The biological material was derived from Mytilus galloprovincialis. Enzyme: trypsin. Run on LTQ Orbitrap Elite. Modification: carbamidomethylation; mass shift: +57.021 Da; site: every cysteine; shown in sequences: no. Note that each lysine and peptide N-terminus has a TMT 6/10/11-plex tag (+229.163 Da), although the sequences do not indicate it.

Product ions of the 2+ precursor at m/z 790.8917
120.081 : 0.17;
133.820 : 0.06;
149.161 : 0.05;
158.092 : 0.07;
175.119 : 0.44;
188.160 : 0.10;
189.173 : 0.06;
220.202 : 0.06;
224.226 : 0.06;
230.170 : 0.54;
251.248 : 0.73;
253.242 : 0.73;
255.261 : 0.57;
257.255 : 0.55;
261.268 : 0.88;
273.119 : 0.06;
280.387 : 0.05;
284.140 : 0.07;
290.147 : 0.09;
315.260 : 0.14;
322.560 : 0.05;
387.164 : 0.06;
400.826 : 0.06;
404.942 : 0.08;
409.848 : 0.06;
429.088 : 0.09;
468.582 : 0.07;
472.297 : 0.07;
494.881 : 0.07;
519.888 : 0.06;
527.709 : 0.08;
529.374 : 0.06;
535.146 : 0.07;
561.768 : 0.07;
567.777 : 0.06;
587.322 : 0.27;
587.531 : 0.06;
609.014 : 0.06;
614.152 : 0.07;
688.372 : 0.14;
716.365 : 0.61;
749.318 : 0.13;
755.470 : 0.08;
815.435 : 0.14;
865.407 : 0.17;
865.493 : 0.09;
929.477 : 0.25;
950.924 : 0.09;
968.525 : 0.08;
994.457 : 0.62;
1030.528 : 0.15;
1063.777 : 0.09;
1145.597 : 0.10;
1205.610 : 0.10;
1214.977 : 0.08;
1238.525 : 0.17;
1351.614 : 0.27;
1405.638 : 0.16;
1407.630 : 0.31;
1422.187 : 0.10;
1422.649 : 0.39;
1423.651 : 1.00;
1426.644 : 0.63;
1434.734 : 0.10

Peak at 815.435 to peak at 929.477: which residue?
A residue mass of 114.043, that of asparagine (N), matches the observed gap of 114.042.

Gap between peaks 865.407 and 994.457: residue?
Observed 129.050, residue mass 129.043, matched to glutamate (E).

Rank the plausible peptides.
LEDEVNTFNDR
Match probability: 0.99

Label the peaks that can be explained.
120.081	immonium F
158.092	y1-NH3
175.119	y1
230.170	intact tag
273.119	y2-NH3
290.147	y2
315.260	a1
387.164	y3-NH3
472.297	b2
587.322	b3
688.372	a4
716.365	b4
749.318	y6-NH3
815.435	b5
865.407	y7
929.477	b6
994.457	y8
1030.528	b7
1238.525	y10

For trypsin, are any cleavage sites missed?
None were missed.

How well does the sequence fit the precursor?
Against the calculated m/z of 790.8913, the error is +0.5 ppm.

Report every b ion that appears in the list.
b2, b3, b4, b5, b6 and b7.

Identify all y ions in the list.
y1, y2, y7, y8 and y10.